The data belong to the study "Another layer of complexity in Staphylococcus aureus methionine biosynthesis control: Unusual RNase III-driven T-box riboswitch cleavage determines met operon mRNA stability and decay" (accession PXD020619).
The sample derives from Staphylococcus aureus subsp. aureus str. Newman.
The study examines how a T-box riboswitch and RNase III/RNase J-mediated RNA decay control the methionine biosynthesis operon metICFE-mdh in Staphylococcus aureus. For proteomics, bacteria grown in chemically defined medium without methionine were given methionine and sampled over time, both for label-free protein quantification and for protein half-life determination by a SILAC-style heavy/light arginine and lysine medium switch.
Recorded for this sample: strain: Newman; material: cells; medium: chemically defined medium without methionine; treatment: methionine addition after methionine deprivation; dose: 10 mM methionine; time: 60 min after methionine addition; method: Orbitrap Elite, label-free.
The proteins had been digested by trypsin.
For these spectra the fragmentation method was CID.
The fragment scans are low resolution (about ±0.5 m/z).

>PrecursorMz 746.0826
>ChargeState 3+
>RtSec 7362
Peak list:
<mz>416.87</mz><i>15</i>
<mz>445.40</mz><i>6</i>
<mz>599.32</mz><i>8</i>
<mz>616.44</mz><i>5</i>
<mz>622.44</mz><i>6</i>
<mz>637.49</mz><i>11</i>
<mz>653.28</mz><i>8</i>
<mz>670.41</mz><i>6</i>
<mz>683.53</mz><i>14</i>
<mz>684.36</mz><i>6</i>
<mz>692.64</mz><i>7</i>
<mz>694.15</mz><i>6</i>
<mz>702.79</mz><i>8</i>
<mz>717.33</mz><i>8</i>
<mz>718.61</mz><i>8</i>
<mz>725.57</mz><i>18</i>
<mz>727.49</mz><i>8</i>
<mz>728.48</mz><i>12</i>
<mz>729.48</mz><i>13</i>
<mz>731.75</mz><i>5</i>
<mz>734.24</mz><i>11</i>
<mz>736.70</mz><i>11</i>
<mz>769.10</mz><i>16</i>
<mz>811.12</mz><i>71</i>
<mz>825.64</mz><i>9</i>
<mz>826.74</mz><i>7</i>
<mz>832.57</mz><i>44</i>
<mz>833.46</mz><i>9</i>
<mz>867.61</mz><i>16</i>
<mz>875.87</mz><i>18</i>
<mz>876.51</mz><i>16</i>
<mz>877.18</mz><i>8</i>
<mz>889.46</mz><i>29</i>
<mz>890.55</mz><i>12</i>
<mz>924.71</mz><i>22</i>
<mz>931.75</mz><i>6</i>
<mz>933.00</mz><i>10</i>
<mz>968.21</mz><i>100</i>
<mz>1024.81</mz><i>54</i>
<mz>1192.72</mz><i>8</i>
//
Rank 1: TSISNIYAIGD[+57.0215]IVPGLPLAHK
Assignment confidence: tentative
Lower-ranked matches: TSISNIYAIGDIVPGLPLAH[+57.0215]K - doubtful
Neutral mass: 2235.226 Da
Assigned peaks (best match):
832.57  y8
416.87  y8²⁺
931.75  y9
637.49  y12²⁺
729.48  y14²⁺
811.12  y15²⁺
867.61  y16²⁺
924.71  y17²⁺
968.21  y18²⁺
1024.81  y19²⁺
683.53  y19³⁺
616.44  b6
1192.72  b11
653.28  b12²⁺
702.79  b13²⁺
717.33  y7-H2O
599.32  b6-NH3
875.87  b17-H2O²⁺
833.46  y8 M+1